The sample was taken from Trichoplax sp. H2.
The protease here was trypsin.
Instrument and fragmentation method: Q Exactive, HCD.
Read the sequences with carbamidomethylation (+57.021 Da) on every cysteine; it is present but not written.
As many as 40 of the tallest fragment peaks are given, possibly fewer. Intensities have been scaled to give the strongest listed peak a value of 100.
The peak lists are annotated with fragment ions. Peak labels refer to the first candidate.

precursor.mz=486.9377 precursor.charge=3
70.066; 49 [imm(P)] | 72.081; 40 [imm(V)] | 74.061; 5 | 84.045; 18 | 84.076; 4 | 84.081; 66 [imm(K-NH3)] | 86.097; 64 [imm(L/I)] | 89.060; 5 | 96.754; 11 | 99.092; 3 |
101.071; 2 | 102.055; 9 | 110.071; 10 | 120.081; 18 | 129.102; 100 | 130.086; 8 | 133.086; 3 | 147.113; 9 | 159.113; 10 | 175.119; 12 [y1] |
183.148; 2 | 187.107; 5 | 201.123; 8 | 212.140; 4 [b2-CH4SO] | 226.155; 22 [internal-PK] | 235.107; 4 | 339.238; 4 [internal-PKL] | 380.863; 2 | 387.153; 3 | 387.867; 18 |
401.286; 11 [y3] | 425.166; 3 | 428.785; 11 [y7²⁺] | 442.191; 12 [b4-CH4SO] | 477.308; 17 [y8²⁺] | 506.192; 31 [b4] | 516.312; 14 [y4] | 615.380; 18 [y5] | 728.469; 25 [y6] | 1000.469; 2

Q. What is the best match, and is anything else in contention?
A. M(ox)KDDPKLVDILR (confidence 99%)

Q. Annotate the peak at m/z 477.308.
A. That's y8²⁺ at m/z 477.308, in other words the last 8 residues (PKLVDILR), charge 2+.

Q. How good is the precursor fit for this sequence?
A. Using the theoretical m/z of 486.9377, one obtains an error of 0.0 ppm.